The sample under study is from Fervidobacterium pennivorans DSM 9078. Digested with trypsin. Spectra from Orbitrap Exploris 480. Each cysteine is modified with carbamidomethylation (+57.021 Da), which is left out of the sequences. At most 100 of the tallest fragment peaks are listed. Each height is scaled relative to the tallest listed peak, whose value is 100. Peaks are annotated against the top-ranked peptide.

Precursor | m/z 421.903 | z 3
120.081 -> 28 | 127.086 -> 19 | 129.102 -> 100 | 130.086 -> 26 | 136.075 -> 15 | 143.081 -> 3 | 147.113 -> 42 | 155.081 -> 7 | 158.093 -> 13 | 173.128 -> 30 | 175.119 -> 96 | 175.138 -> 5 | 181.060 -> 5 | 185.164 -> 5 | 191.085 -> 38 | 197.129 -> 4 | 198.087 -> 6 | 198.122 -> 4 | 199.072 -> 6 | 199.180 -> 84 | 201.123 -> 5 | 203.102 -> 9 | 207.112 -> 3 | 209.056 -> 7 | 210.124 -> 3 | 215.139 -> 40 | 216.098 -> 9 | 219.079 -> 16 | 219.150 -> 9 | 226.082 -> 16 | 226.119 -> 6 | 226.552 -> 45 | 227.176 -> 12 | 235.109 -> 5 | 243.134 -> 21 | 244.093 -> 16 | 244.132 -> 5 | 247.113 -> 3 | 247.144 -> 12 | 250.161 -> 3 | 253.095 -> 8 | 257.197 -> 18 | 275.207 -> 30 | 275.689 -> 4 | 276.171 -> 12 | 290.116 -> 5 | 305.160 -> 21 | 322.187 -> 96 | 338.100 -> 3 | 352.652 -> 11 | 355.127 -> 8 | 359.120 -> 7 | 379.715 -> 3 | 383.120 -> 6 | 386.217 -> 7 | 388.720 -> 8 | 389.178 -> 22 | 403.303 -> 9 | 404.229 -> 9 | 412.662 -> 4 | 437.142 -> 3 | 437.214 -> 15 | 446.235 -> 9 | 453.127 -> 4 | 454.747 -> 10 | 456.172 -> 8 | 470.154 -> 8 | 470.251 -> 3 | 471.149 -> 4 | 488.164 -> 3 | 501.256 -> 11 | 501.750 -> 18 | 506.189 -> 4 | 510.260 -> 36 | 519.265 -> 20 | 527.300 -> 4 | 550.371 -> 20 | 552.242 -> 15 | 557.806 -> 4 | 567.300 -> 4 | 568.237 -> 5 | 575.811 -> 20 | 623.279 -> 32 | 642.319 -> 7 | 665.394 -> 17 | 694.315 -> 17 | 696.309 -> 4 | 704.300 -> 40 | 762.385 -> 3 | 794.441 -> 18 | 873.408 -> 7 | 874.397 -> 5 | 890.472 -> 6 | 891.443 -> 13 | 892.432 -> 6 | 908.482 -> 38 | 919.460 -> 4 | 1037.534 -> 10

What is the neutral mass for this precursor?
1262.687 Da, calculated as (m/z − 1.00728) × 3.

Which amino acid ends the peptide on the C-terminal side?
Lysine, written K.

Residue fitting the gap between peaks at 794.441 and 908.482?
The residue matching the gap of 114.041 is asparagine (N), residue mass 114.043.

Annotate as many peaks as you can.
y1-H2O (129.102), a2 (199.180), y1 (147.113), y7 (908.482), y8-H2O++ (510.260), y2 (275.207), immonium F (120.081), y1-NH3 (130.086), y4 (550.371), y9++ (575.811), y8++ (519.265), y2-H2O (257.197), y6 (794.441), y5 (665.394), b2 (227.176), y7++ (454.747), y8 (1037.534), y3 (403.303), y7-NH3++ (446.235), y6-H2O++ (388.720), internal NED (359.120), y7-H2O (890.472), y4++ (275.689), internal NEDF (506.189), y9-NH3++ (567.300), internal ENED (488.164)

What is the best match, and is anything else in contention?
LLENEDFKKK
Confidence: confident